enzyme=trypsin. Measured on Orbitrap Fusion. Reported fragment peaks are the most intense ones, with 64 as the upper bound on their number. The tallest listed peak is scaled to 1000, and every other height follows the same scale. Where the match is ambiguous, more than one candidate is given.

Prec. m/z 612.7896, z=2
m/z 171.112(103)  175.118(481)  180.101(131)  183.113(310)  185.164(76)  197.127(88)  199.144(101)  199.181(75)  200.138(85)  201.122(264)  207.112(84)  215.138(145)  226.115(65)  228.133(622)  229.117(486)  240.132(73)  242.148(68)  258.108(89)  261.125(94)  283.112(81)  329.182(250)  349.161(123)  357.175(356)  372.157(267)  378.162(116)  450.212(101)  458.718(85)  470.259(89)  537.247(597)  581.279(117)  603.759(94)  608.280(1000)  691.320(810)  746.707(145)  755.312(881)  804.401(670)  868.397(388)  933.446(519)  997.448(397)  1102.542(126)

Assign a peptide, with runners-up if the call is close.
1) GAVEIM[+15.9949]ASTC[+71.0371]R - 90%

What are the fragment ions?
mz,ion
171.112,int(AV)
175.118,y1
200.138,a3
201.122,int(VE-CO)
228.133,b3
229.117,int(VE)
261.125,int(IM[+15.9949])
329.182,a4
349.161,y2
357.175,b4
378.162,y6++
450.212,y3
470.259,b5
537.247,y4
608.280,y5
691.320,y6-CH4SO
755.312,y6
804.401,y7-CH4SO
868.397,y7
933.446,y8-CH4SO
997.448,y8